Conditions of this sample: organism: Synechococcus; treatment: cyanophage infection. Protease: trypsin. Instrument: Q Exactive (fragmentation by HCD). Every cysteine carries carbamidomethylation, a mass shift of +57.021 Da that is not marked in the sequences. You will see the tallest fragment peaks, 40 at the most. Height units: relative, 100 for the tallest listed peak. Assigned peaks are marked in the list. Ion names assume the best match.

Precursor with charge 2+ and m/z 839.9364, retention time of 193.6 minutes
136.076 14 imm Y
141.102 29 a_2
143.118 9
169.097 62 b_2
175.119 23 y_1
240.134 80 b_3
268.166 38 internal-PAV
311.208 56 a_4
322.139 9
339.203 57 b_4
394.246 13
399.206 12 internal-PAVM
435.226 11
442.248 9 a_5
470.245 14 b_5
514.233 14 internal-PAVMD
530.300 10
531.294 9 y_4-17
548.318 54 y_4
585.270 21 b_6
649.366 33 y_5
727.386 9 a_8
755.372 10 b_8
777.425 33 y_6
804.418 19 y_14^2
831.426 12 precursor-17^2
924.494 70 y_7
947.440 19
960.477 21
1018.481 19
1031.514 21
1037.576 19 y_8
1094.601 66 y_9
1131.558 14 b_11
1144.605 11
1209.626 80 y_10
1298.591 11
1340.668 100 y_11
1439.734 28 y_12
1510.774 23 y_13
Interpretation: APAVMDGLFQTPIYR, probability 99%
Modified residues: none
Elemental formula: C77H119N19O21S
Calculated monoisotopic mass: 1677.8549 Da
Cleavages seen: 12 of 14
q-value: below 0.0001